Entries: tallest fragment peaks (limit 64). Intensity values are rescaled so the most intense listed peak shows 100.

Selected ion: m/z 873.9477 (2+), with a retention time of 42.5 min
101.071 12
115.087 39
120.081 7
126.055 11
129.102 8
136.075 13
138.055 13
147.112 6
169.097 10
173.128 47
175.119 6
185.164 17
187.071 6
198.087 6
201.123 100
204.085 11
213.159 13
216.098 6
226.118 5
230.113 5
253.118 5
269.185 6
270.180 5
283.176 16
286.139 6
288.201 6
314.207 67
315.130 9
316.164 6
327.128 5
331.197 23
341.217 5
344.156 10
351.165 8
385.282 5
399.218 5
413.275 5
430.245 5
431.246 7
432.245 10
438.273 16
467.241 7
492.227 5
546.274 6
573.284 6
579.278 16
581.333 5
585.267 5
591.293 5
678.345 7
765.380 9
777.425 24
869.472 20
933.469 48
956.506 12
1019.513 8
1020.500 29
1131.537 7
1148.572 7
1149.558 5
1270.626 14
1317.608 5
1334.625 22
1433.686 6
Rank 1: TVLVGEQSPASVM[Oxidation]TPSK
Estimated probability: 99%
Lower-ranked matches: -
Mods: oxidation on M13
Molecular formula: C74H127N19O27S
Monoisotopic mass: 1745.8870 Da
Explained intensity: 67%
Cleavages seen: 11 of 16
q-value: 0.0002
Source protein: FACT complex subunit spt16 (dre4, Q8IRG6)
Protein positions: 407-423
Species: Drosophila melanogaster
Neutral mass: 1745.881 Da
Termini: one end was not made by the enzyme
Residues the ladder does not order: T1-V2, G5-Q7, P9-A10, P15-S16
Labelled peaks: 147.112 [y1], 331.197 [y3], 432.245 [y4], 579.278 [y5], 678.345 [y6], 765.380 [y7], 933.469 [y9], 467.241 [y9²⁺], 1020.500 [y10], 1334.625 [y13], 1433.686 [y14], 201.123 [b2], 314.207 [b3], 413.275 [b4], 129.102 [y1-H2O], 869.472 [y9-CH4SO], 956.506 [y10-CH4SO], 1131.537 [y11-NH3], 1270.626 [y13-CH4SO], 1317.608 [y13-NH3], 581.333 [b6-H2O], 173.128 [a2], 385.282 [a4], 169.097 [int(PA)], 185.164 [int(VL-CO)], 187.071 [int(GE)], 198.087 [int(QS-H2O)], 213.159 [int(VL)], 216.098 [int(QS)], 270.180 [int(LVG)], 286.139 [int(VGE)], 315.130 [int(GEQ)], 101.071 [Q immonium]

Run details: The sample analysed here came from Drosophila melanogaster. The protein sample was treated with trypsin for digestion. Spectra from Q Exactive, fragmentation method HCD.